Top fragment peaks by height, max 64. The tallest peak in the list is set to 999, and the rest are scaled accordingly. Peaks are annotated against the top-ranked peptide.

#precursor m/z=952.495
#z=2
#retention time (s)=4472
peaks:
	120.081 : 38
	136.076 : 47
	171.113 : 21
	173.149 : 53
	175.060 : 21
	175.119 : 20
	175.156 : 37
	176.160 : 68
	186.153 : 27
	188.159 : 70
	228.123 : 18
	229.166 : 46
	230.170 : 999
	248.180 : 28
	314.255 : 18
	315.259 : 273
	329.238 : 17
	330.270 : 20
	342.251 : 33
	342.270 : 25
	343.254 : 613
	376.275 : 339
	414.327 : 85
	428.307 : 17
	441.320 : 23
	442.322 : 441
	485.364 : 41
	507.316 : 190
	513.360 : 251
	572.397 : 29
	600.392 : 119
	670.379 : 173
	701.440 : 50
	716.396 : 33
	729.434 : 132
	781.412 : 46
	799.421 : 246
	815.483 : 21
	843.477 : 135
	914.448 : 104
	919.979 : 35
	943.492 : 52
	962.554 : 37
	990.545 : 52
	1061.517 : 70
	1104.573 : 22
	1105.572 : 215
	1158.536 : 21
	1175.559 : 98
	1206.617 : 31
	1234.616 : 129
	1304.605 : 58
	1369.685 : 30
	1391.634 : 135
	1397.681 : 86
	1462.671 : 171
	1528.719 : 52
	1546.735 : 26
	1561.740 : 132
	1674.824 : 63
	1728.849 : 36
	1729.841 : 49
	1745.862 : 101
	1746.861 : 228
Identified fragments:
- y1 +K(tmt), 376.275
- y2 +M, 507.316
- y3 +Y, 670.379
- y4 +E, 799.421
- y5 +D, 914.448
- y6 +F, 1061.517
- y7 +N, 1175.559
- y8 +E, 1304.605
- y9 +S, 1391.634
- y10 +A, 1462.671
- y11 +V, 1561.740
- b1 +(tmt)-L, 343.254
- b2 +V, 442.322
- b3 +A, 513.360
- b4 +S, 600.392
- b5 +E, 729.434
- b6 +N, 843.477
- b7 +F, 990.545
- b8 +D, 1105.572
- b9 +E, 1234.616
- b10 +Y, 1397.681
- b11 +M, 1528.719
- y4-H2O, 781.412
- y7-NH3, 1158.536
- a1, 315.259
- a2, 414.327
- a3, 485.364
- a4, 572.397
- a5, 701.440
- a6, 815.483
- a7, 962.554
- a9, 1206.617
- a10, 1369.685
- precursor-H2O++, 943.492
- internal-VA, 171.113
- Imm-F, 120.081
- Imm-Y, 136.076
- whole tag, 230.170
Call: (tmt)-LVASENFDEYMK(tmt)
Confidence: very strong, 99%
Modified residues: a TMT 6/10/11-plex tag on the N-terminus and a TMT 6/10/11-plex tag on K12; Formula: C80[13C]8H136N16[15N]2O26S; Monoisotopic mass: 1902.9803 Da; Share of listed intensity explained: 84%; Backbone bonds with an ion: 11 of 11; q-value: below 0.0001; Protein's organism: Equus caballus

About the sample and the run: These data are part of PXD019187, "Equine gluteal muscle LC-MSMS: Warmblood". Origin (species): Equus caballus. Recorded for this sample: strain: Warmblood; material: gluteus medius muscle; mixed groups: myofibrillar myopathy and control horses in one TMT10 set; extract: RIPA buffer protein extract, tryptic peptides. The proteins had been digested by trypsin. Note that the instrument was Q Exactive HF.